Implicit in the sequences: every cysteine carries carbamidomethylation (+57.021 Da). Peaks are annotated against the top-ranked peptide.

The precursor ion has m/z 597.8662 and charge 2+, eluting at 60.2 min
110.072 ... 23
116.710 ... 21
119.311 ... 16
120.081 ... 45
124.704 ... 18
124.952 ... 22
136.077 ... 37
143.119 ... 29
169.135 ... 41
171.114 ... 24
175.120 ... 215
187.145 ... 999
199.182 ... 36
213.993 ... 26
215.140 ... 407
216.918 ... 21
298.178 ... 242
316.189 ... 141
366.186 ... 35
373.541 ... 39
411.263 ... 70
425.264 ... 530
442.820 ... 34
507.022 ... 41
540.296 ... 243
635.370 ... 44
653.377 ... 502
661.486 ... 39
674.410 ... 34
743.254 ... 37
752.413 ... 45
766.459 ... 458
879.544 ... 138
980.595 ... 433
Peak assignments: y1+ 175.120 | y3+ 425.264 | y4+ 540.296 | y5+ 653.377 | y6+ 766.459 | y7+ 879.544 | y8+ 980.595 | b2+ 215.140 | b3+ 316.189 | y5-H2O+ 635.370 | b3-H2O+ 298.178 | b4-H2O+ 411.263 | a2+ 187.145 | immonium H 110.072
Assignment: TLTLLLDHLR
Conf.: 99%
Could also be: none in contention
Monoisotopic mass: 1193.7132 Da | Precursor mass error: +3.9 ppm | Source protein: Rho GTPase-activating protein SYDE1 (SYDE1, Q6ZW31) | Residues: 528-537 | Organism: Homo sapiens | Precursor neutral mass: 1193.718 Da | Residues whose order the peaks leave open: T1-L2, H8-L9

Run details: The sample under study is from Homo sapiens. Fragmentation | HCD.